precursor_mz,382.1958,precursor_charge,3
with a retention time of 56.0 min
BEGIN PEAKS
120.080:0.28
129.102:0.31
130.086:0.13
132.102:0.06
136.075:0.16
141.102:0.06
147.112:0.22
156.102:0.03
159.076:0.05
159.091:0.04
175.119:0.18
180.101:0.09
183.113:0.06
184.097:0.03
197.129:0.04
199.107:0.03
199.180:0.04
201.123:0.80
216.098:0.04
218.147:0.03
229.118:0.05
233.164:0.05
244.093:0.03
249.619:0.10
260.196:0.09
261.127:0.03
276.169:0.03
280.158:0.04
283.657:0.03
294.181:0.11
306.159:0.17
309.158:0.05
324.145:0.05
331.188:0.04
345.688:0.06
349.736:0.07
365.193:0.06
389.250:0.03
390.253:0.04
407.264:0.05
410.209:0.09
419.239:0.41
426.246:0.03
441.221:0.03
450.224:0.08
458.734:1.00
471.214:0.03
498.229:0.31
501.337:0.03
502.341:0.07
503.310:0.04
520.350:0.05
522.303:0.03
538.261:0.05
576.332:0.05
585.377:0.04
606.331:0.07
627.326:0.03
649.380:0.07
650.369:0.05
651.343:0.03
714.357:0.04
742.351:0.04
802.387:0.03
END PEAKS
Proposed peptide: DLPERDPFR - secure, 99%
Modified residues: none
Theoretical neutral mass: 1143.5673 Da
Mass error: -1.5 ppm
Cleavages seen: 6 of 8
Protein match: U3 small nucleolar ribonucleoprotein protein IMP3 (Imp3, G3H0E6)
Measured neutral mass: 1143.566 Da
Stretches of unproven order: D1-L2, P7-F8
Identified fragments:
  120.080 imm. F
  175.119 y1+
  201.123 a2+
  229.118 b2+
  306.159 b5++
  345.688 y5++
  410.209 y6++
  419.239 y3+
  450.224 y7-NH3++
  458.734 y7++
  498.229 int. PERD
  742.351 int. PERDPF
  802.387 y6-NH3+

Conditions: The sample was prepared from Cricetulus griseus. The sample: strain: CHO-K1 (monoclonal antibody producing); material: cells; medium: SFM-II; treatment: 37 °C (no shift). Digestion protease: trypsin. Fragmentation: HCD; instrument: Orbitrap Eclipse.